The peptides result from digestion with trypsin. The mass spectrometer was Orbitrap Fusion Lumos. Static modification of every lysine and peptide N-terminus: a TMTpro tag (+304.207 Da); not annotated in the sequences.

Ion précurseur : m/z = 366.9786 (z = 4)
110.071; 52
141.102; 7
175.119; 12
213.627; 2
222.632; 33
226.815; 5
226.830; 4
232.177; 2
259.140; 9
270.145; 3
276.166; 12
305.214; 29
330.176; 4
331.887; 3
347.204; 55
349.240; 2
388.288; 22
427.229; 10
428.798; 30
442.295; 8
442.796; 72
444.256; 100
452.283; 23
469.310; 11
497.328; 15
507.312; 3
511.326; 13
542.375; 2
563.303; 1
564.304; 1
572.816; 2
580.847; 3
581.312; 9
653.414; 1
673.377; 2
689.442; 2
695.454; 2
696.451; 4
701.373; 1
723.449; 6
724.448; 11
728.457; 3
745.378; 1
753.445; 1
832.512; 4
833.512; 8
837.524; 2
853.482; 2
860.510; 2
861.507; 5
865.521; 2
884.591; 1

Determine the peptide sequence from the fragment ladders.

The precursor ion at m/z 366.9786 carries charge 4+, so its neutral mass is 1463.885 Da.

y series | from C-terminus | start H2O + H+ (19.018):
y1 175.119: +156.101 = R
y2 276.166: +101.047 = T
y3 347.204: +71.038 = A
y4 444.256: +97.052 = P
y5 581.312: +137.056 = H
Taking the last y ion from MH+ leaves 883.58 = a gap (could be F + K(+304.21), after taking off the terminal +304.21, in either order)

From a start of one proton (1.007), the b ions read from the N-terminal end:
b1 452.283: +451.276 = F with the terminal +304.21
b2 884.591: +432.308 = K(+304.21)

It matches FKHPATR, which is 1463.886 Da by calculation.

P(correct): 0.99
Fragment assignments: 444.256 y4+; 442.796 b2++; 347.204 y3+; 110.071 immonium H; 222.632 y4++; 305.214 intact tag; 452.283 b1+; 511.326 b3++; 276.166 y2+; 175.119 y1+; 427.229 y4-NH3+; 581.312 y5+; 259.140 y2-NH3+; 330.176 y3-NH3+; 507.312 y6++; 270.145 int PAT; 213.627 y4-H2O++; 884.591 b2+; 563.303 y5-H2O+